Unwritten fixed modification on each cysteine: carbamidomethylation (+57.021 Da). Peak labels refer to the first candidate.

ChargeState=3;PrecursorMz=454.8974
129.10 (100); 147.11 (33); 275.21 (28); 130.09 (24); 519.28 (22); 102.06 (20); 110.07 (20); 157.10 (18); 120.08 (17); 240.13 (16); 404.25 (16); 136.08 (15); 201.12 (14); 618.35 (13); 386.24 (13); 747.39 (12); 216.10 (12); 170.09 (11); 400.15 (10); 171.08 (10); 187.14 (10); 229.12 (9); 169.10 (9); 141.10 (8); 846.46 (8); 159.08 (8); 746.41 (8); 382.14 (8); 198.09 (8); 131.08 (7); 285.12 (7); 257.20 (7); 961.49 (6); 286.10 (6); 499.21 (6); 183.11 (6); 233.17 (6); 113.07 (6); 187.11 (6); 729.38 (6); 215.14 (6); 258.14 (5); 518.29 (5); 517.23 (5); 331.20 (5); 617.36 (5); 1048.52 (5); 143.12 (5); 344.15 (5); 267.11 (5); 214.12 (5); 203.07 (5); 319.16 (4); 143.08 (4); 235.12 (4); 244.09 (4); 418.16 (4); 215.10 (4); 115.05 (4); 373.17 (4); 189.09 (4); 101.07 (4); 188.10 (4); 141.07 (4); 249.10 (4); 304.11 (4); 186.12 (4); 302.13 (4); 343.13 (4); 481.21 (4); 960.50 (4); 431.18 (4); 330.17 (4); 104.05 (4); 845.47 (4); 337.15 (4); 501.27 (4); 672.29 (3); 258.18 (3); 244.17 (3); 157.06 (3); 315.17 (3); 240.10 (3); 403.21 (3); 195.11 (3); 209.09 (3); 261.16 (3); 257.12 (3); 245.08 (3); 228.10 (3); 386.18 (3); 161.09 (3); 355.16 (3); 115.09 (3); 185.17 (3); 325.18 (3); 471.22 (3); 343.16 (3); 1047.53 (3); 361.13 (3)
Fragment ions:
ion	m/z
y1+ +K	147.11
y2+ +N	261.16
y2++	131.08
y4++ +AG	195.11
b2+ +KK	257.20
b2++	129.10
b3+ +E	386.24
y1-NH3+	130.09
SAG-H2O internal	198.09
SAG internal	216.10
imm(E)	102.06
Interpretation: KKEWWESAGNK 0.40; TSSPFLDPWPSK as its M+1 isotope 0.05
Observed mass: 1361.670 Da

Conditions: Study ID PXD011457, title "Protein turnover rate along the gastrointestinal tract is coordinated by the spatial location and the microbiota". The sample is from Mus musculus. The sample: fraction: SAX fraction pH 11. The digesting enzyme was trypsin. The spectra were recorded with HCD fragmentation.